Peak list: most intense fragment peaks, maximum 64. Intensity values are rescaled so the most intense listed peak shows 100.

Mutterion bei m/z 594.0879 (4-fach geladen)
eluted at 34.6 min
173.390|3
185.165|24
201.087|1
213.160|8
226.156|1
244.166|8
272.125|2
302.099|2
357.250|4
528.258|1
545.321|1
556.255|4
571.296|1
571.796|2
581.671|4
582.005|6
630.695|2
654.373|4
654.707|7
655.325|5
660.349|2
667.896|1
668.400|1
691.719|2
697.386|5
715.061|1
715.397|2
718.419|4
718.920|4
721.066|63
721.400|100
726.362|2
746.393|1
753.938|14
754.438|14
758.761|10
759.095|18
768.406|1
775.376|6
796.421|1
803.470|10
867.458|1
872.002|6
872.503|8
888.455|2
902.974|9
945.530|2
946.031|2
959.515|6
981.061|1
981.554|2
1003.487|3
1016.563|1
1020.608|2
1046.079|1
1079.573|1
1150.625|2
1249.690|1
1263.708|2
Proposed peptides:
- VIAEAFHVATTGRPGPVVVDLPK (prob. 0.99)
Modified residues: none; Monoisotopic mass: 2372.3216 Da; Mass error: +0.4 ppm; Explained intensity: 84%; Backbone bonds with an ion: 13 of 22; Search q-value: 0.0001; Source protein: Acetolactate synthase (ilvB1, A0A0D8FW45); Stretches of unproven order: T11-R13, P14-D20, P22-K23
Marked peaks:
244.166	y(2)
357.250	y(3)
1020.608	y(10)
667.896	y(13)^2
718.419	y(14)^2
753.938	y(15)^2
803.470	y(16)^2
872.002	y(17)^2
581.671	y(17)^3
945.530	y(18)^2
630.695	y(18)^3
981.061	y(19)^2
654.373	y(19)^3
697.386	y(20)^3
721.066	y(21)^3
758.761	y(22)^3
213.160	b(2)
768.406	b(7)
226.156	y(2)-H2O
185.165	a(2)
201.087	internal AE
272.125	internal AEA
582.005	y(17)^3+i
654.707	y(19)^3+i
668.400	y(13)^2+i
718.920	y(14)^2+i
721.400	y(21)^3+i
754.438	y(15)^2+i
759.095	y(22)^3+i
872.503	y(17)^2+i
946.031	y(18)^2+i
981.554	y(19)^2+i

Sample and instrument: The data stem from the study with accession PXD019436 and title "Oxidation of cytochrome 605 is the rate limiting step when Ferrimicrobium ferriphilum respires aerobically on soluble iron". Sample source (organism): Ferrimicrobium acidiphilum DSM 19497. Sample details: run type: fraction series; strain: DSM 19497; material: cells; fraction: basic reverse phase fraction 04. Digest: trypsin. Instrument and fragmentation method: Orbitrap Fusion, HCD.